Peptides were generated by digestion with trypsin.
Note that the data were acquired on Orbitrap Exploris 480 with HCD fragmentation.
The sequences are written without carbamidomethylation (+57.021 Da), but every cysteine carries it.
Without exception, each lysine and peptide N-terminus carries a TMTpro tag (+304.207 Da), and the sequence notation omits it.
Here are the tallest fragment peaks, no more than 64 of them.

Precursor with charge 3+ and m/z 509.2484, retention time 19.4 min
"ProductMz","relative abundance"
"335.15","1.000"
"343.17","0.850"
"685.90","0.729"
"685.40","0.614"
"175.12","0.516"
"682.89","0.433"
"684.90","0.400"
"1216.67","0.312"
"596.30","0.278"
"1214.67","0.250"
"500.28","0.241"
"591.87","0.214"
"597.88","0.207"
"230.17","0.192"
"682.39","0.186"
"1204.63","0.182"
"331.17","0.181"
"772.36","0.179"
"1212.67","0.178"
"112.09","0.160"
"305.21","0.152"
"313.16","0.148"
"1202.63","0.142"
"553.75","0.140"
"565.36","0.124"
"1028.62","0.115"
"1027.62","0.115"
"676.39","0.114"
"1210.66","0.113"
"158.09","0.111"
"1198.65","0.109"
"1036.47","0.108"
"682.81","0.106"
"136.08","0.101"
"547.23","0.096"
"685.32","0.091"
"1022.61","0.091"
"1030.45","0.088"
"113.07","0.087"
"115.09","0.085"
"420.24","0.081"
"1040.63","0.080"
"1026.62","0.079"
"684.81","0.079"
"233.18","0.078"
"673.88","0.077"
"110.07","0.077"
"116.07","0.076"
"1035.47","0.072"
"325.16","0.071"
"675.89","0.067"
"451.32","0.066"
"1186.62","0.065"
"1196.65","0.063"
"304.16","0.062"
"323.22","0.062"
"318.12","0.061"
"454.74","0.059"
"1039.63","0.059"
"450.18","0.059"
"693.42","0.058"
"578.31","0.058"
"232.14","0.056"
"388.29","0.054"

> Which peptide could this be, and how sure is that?
DTGSSRAPN[Deamidated]CR 99%

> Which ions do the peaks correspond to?
y1+ (175.12), y2+ (335.15), y3+ (450.18), y4+ (547.23), y10++ (553.75), b1+ (420.24), b3+ (578.31), b6++ (454.74), b9++ (596.30), y1-NH3+ (158.09), y2-NH3+ (318.12), SSR-H2O internal (313.16), SSR internal (331.17), Imm-R-NH3 (112.09), cleaved tag (305.21)

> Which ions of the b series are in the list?
b1, b3, b6 and b9.

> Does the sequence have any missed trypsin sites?
1 missed, following R6.

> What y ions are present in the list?
y1, y2, y3, y4 and y10.

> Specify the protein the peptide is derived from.
Ribonuclease 4 (RNASE4, P34096), residues 111 to 121.